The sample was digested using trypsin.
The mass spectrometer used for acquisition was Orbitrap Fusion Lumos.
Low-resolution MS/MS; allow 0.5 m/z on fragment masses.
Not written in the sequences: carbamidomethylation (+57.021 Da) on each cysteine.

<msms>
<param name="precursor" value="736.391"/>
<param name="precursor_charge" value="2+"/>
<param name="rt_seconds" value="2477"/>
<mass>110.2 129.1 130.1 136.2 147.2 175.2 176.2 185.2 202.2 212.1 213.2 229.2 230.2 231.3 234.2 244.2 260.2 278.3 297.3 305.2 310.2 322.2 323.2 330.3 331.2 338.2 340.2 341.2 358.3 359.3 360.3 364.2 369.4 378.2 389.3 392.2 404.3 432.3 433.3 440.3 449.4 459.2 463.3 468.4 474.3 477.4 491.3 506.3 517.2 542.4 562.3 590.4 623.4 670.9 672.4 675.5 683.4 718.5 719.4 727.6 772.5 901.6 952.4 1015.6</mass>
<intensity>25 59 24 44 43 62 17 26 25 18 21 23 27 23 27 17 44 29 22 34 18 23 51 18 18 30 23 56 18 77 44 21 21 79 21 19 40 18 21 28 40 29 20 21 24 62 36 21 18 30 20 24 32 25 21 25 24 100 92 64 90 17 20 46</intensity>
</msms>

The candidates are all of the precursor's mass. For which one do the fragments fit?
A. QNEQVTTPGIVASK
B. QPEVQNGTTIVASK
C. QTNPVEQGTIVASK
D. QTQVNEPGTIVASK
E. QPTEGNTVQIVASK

Answer: D
The b and y ion matches total 7 for A, 9 for B, 9 for C, 13 for D and 7 for E.

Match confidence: 99%
Ions assigned: y1-H2O = 129.1; y1 = 147.2; a2 = 202.2; b2-H2O = 212.1; b2-NH3 = 213.2; b2 = 230.2; y2 = 234.2; y3 = 305.2; a3 = 330.3; y7(2+) = 338.2; b3-H2O = 340.2; b3-NH3 = 341.2; b3 = 358.3; y4 = 404.3; b4-NH3 = 440.3; y5 = 517.2; a6 or y13(2+) = 672.4; y7 = 675.5; b6-NH3 = 683.4; prec-H2O(2+) = 727.6; y8 = 772.5; y9 = 901.6; y10 = 1015.6